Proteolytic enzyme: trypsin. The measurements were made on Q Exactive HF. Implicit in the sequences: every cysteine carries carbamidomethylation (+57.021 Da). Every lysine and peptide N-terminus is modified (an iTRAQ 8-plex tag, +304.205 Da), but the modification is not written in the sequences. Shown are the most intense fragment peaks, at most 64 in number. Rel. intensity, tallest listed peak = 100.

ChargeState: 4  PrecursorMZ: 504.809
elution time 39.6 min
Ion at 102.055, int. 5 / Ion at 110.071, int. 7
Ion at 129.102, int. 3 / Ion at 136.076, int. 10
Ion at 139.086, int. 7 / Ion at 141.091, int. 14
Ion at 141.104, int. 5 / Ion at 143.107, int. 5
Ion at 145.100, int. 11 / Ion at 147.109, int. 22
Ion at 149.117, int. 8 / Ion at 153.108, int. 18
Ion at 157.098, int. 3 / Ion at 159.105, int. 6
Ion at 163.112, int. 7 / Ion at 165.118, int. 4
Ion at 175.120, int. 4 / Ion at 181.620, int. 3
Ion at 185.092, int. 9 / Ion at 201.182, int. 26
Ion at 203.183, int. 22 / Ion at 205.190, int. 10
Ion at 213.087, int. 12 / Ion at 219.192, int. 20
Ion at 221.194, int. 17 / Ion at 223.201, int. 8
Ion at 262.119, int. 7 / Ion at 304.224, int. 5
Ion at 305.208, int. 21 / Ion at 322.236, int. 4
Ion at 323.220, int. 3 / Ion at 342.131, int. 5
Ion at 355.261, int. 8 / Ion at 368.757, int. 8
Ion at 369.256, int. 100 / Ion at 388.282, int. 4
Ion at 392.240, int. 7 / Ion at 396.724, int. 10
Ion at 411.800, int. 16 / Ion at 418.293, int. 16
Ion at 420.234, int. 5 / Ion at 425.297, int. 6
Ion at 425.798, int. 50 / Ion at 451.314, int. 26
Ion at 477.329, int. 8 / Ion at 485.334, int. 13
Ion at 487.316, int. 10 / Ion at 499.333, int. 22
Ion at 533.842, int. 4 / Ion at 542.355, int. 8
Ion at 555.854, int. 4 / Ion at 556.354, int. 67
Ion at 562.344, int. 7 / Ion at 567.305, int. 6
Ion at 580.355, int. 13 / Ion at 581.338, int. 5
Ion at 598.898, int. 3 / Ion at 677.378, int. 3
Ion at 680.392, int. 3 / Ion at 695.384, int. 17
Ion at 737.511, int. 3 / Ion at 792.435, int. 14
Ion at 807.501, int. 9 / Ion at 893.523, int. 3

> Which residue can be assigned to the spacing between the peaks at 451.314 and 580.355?
Gap 129.041: glutamate (E), residue mass 129.043.

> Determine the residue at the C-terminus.
K, that is, lysine.

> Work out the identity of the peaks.
451.314: y(1) +K
580.355: y(2) +E
695.384: y(3) +D
792.435: y(4) +P
396.724: y(4)^2
737.511: b(1) +K
369.256: b(1)^2
425.798: b(2)^2 +I
499.333: b(3)^2 +F
556.354: b(4)^2 +N
562.344: y(2)-18
677.378: y(3)-18
185.092: int. PD-28
213.087: int. PD
262.119: int. FN
102.055: immonium E
305.208: cleaved tag

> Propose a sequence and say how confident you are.
KIFNIPDEK [confident, 99%]

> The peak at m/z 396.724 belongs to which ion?
The peak at m/z 396.724 is y(4)^2: the last 4 residues (PDEK), charge 2+.

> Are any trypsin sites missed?
It contains 1, located after K1.